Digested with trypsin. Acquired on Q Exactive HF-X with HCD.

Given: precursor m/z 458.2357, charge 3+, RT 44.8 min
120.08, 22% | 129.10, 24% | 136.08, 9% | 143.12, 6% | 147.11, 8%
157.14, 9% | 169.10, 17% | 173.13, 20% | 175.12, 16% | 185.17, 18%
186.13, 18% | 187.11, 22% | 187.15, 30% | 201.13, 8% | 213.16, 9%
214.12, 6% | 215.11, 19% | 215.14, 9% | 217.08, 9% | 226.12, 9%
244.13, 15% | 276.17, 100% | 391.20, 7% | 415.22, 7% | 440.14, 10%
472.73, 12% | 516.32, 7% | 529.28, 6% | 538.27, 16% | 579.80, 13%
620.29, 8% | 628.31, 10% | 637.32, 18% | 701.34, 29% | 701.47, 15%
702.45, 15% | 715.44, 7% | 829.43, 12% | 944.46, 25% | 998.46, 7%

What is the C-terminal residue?
Arginine, written R.

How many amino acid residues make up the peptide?
Number of residues: 11.

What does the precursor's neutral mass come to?
1371.685 Da = 3 × (m/z − 1.00728).

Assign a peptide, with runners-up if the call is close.
VDTIDKYFDTR
Match confidence: almost certain
Not ruled out: n/a

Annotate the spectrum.
y1 175.12; y2 276.17; y3 391.20; y4 538.27; y5 701.34; y6 829.43; y6++ 415.22; y7 944.46; y7++ 472.73; y8++ 529.28; y9++ 579.80; y10++ 637.32; b2 215.11; y10-H2O++ 628.31; a2 187.11; internal TI-CO 187.15; internal TI 215.14; internal DT 217.08; internal DK 244.13; immonium F 120.08; immonium Y 136.08

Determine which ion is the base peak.
You are looking at y2 at m/z 276.17, which corresponds to the last 2 residues (TR), charge 1+.

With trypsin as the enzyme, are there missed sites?
Number missed: 1, directly after K6.

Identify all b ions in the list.
b2.

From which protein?
Nuclear transport factor 2 family protein (C122C_0711, A0ABM9V595, Leuconostoc gasicomitatum), residues 23 to 33; the same sequence is also encoded elsewhere (other genes: 1).